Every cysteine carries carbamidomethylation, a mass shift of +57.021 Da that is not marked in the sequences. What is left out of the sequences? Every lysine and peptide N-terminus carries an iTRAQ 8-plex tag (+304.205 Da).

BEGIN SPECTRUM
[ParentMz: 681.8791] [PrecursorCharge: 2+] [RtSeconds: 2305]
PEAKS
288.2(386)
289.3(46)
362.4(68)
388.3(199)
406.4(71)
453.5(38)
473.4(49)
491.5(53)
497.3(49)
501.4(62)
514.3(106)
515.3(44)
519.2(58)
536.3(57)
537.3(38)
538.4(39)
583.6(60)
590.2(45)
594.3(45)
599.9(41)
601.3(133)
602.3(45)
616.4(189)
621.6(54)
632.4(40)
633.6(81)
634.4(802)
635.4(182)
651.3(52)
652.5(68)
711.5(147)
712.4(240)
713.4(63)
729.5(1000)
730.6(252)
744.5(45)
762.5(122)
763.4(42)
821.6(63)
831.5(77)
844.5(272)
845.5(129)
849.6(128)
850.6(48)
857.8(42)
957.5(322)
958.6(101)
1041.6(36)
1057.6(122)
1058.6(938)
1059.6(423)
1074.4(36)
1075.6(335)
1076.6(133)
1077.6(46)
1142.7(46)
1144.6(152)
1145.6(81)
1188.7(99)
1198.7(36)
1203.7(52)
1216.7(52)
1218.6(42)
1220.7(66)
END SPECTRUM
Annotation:
288.2 y2+
514.3 y4+
601.3 y5+
729.5 y6+
844.5 y7+
957.5 y8+
406.4 b1+
634.4 b3+
762.5 b4+
849.6 b5+
1075.6 b7+
1188.7 b8+
497.3 y4-NH3+
712.4 y6-NH3+
501.4 b2-H2O+
616.4 b3-H2O+
744.5 b4-H2O+
831.5 b5-H2O+
1057.6 b7-H2O+
1058.6 b7-NH3+
515.3 y4+ M+1
602.3 y5+ M+1
635.4 b3+ M+1
713.4 y6-NH3+ M+1
730.6 y6+ M+1
763.4 b4+ M+1
845.5 y7+ M+1
850.6 b5+ M+1
958.6 y8+ M+1
1059.6 b7-NH3+ M+1
1076.6 b7+ M+1
Match: TLDQSPELR (99%)
Mods: only the fixed ones
Monoisotopic mass: 1361.7457 Da
Share of listed intensity explained: 77%
Cleavages seen: 7 of 8
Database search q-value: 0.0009
Protein: Serine/threonine-protein kinase mTOR (Mtor, P42346)
Measured neutral mass: 1361.744 Da

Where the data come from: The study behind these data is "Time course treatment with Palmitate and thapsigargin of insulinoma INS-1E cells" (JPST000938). The specimen is from Rattus rattus. Recorded for this sample: material: INS-1E insulinoma cells; strain: INS-1E. The protein sample was treated with trypsin for digestion. The measurements used LTQ Orbitrap Velos as the mass spectrometer and CID for fragmentation. Fragment m/z values are accurate only to about 0.5.